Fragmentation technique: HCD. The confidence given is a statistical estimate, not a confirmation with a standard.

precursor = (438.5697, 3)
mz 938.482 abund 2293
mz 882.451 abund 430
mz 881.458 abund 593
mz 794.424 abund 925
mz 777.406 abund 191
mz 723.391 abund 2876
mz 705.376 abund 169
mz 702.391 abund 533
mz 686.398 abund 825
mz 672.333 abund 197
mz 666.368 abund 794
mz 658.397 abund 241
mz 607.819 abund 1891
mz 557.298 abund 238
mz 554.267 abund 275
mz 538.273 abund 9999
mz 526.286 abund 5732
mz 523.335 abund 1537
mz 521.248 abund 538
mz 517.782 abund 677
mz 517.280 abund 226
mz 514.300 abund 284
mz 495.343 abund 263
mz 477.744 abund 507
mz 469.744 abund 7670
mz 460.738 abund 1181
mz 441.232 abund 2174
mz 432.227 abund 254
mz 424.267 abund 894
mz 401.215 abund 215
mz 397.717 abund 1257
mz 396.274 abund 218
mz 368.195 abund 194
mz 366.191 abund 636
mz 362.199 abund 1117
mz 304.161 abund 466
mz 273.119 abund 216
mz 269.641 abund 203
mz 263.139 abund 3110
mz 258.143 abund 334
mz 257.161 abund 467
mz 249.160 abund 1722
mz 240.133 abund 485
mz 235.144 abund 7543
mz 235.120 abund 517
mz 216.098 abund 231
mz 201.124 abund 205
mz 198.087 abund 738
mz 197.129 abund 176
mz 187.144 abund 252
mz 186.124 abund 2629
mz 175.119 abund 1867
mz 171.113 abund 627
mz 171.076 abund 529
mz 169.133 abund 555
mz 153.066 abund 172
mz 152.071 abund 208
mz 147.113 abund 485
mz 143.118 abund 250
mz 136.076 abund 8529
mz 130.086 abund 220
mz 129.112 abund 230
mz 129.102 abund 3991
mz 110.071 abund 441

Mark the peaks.
y1 +R = 175.12 | y2 +E = 304.16 | y4 +PH = 538.27 | y4 2+ = 269.64 | y5 +K = 666.37 | y6 +G = 723.39 | y6 2+ = 362.20 | y7 +A = 794.42 | y7 2+ = 397.72 | y8 +S = 881.46 | y8 2+ = 441.23 | y9 +G = 938.48 | y9 2+ = 469.74 | y10 2+ +I = 526.29 | y11 2+ +Y = 607.82 | b2 +VY = 263.14 | y4-NH3 = 521.25 | y6-H2O = 705.38 | y7-NH3 = 777.41 | y8-H2O 2+ = 432.23 | y9-H2O 2+ = 460.74 | y10-H2O 2+ = 517.28 | a2 = 235.14 | int. IG-CO = 143.12 | int. IG = 171.11 | int. GK = 186.12 | int. GSA-H2O = 198.09 | int. GSA = 216.10 | int. PH = 235.12 | int. IGS-H2O = 240.13 | int. AGK = 257.16 | int. IGS = 258.14 | int. GSAG = 273.12 | immonium H = 110.07 | immonium R = 129.11 | immonium Y = 136.08

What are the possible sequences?
VYIGSAGKPHER, 99%

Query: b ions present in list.
b2.

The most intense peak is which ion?
The ion y4 gives the peak at m/z 538.273; it corresponds to the last 4 residues (PHER), charge 1+.

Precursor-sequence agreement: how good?
The calculated m/z comes out at 438.5702, for an error of -1.1 ppm.

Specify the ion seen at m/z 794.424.
mz=794.424; ion=y7; description=the last 7 residues (AGKPHER), charge 1+